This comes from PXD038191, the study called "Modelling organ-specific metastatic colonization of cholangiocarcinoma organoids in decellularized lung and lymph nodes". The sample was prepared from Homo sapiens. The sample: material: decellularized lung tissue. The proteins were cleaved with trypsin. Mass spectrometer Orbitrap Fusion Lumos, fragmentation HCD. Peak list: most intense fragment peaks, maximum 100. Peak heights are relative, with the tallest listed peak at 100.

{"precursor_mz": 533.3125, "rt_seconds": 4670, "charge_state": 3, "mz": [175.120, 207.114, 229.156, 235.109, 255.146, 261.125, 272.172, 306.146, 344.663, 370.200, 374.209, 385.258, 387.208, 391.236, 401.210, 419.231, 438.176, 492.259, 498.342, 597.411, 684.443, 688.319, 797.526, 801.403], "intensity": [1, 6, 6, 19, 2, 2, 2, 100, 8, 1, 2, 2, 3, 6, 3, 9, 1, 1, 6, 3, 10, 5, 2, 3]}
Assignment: HLHQGDILSVIIPR
Est. probability: 99%
Not ruled out: nothing close
Mods: none; Chemical formula: C72H120N22O19; Theoretical neutral mass: 1596.9100 Da; Error: +3.5 ppm; Cleavages seen: 8 of 13; Peptide ends: one end was not made by the enzyme
Matched peaks: y6 = 684.443, b6^2+ = 344.663, y4 = 498.342, b6 = 688.319, b7 = 801.403, b7^2+ = 401.210, y5 = 597.411, y7 = 797.526, y3 = 385.258, y2 = 272.172, y2-17 = 255.146, b9-18^2+ = 492.259, HQGD internal = 438.176, b3-18 = 370.200, y1 = 175.120